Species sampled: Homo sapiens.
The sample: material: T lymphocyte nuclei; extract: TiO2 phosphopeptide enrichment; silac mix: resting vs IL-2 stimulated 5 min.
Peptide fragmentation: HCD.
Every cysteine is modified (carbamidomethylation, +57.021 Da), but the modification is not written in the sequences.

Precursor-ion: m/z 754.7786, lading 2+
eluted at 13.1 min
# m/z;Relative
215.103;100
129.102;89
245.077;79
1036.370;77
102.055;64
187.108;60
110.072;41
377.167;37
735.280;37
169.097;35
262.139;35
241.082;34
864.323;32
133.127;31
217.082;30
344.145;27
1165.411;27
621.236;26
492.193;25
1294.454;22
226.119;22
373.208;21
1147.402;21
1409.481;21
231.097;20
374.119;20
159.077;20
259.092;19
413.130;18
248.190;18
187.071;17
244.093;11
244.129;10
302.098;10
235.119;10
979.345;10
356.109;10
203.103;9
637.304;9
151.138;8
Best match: VDEEGDENEDDKD
Confidence in the match: 0.99
Competing matches: none
Mods: none; Formula: C57H85N15O33; Calculated mass: 1507.5434 Da; Mass error: -0.5 ppm; Backbone bonds with an ion: 11 of 12
Fragment ions: 262.139: y2 +KD, 377.167: y3 +D, 492.193: y4 +D, 621.236: y5 +E, 735.280: y6 +N, 864.323: y7 +E, 979.345: y8 +D, 1036.370: y9 +G, 1165.411: y10 +E, 1294.454: y11 +E, 1409.481: y12 +D, 215.103: b2 +VD, 344.145: b3 +E, 244.129: y2-H2O, 1147.402: y10-H2O, 187.108: a2, 159.077: internal EG-CO, 187.071: internal EG, 217.082: internal DE-CO, 231.097: internal EE-CO, 241.082: internal EE-H2O, 244.093: internal EN, 245.077: internal DE, 259.092: internal EE, 302.098: internal EGD, 356.109: internal DEE-H2O, 374.119: internal DEE, 102.055: imm. E